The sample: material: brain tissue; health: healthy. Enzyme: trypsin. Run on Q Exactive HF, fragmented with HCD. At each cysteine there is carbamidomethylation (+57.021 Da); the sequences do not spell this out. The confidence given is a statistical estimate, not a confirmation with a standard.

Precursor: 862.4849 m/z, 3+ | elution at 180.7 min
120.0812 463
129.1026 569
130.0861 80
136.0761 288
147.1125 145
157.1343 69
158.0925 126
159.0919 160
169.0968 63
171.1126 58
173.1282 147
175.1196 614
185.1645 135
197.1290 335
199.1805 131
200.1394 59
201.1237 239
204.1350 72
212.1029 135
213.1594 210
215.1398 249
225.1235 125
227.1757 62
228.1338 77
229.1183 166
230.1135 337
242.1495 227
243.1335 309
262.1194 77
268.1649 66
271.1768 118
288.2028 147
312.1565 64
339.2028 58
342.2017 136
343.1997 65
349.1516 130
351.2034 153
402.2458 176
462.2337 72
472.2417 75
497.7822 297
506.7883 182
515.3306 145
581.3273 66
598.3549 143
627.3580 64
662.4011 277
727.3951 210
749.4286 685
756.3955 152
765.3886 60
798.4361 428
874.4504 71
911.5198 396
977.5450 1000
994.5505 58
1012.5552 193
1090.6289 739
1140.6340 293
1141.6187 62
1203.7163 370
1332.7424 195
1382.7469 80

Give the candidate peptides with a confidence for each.
#1 KIENLEALTQLEILDISFNLLR, 99%

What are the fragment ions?
120.0812 (imm. F) | 158.0925 (y1-NH3) | 173.1282 (internal-IS-CO) | 175.1196 (y1) | 197.1290 (internal-LT-H2O) | 199.1805 (internal-IL-CO) | 200.1394 (internal-NL-CO) | 201.1237 (internal-IS) | 212.1029 (internal-TQ-H2O) | 215.1398 (internal-LT) | 225.1235 (internal-IE-H2O) | 227.1757 (internal-IL) | 228.1338 (internal-NL) | 229.1183 (internal-LD) | 230.1135 (internal-TQ) | 242.1495 (internal-QL) | 243.1335 (internal-IE) | 262.1194 (internal-FN) | 271.1768 (y2-NH3) | 288.2028 (y2) | 342.2017 (internal-ILD) | 343.1997 (internal-LTQ) | 349.1516 (internal-SFN) | 462.2337 (internal-ISFN) | 472.2417 (internal-TQLE) | 497.7822 (b9-H2O^2+) | 506.7883 (b9^2+) | 515.3306 (y4) | 581.3273 (b5-NH3) | 598.3549 (b5) | 627.3580 (b11^2+) | 662.4011 (y5) | 727.3951 (b6) | 749.4286 (y6) | 798.4361 (b7) | 911.5198 (b8) | 977.5450 (y8) | 994.5505 (y17^2+) | 1012.5552 (b9) | 1090.6289 (y9) | 1140.6340 (b10) | 1203.7163 (y10) | 1332.7424 (y11) | 1382.7469 (b12)

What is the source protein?
Protein phosphatase 1 regulatory subunit 7 (PPP1R7, A0ABI7XGP7), residues 128 to 149.